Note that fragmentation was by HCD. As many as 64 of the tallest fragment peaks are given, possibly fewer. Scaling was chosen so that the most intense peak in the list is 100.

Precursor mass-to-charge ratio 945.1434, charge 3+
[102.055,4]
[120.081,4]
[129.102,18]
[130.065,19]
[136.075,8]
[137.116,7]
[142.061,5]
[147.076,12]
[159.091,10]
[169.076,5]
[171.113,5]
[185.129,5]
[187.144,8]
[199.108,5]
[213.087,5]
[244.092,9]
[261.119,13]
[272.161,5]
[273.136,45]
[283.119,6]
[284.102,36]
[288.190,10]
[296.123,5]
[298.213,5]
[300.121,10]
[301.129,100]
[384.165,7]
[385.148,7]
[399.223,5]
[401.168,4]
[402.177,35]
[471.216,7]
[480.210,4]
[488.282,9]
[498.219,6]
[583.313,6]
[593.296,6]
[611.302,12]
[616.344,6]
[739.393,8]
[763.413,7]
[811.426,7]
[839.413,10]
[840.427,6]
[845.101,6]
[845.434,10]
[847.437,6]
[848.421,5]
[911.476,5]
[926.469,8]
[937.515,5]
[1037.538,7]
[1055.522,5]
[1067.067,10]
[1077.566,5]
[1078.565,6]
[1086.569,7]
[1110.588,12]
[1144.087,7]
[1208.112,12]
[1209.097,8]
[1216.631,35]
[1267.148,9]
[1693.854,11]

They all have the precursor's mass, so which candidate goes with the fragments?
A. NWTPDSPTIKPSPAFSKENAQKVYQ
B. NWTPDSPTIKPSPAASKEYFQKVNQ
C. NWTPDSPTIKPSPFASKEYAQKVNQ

NWTPDSPTIKPSPAASKEYFQKVNQ, listed as B. Matched fragment ions of the b and y series: 10 for A, 16 for B and 13 for C.

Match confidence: high
Peak identities:
imm(E)	102.055
imm(F)	120.081
imm(Y)	136.075
y1	147.076
imm(W)	159.091
TP-CO internal	171.113
TP internal	199.108
PD internal	213.087
y2-NH3	244.092
y2	261.119
a2	273.136
b2-H2O	283.119
b2-NH3	284.102
PDS internal	300.121
b2	301.129
b3-H2O	384.165
b3-NH3	385.148
SPTI internal	399.223
TPDS internal	401.168
b3	402.177
y4	488.282
PDSPT internal	498.219
PDSPTI internal	611.302
y5	616.344
y6	763.413
y23+++	845.101
y23+++ 13C	845.434
y15++	847.437
y16++	911.476
y7	926.469
y8	1055.522
y19++	1067.067
y20++	1110.588
y22-NH3++	1208.112
y22++	1216.631
y23++	1267.148
y15	1693.854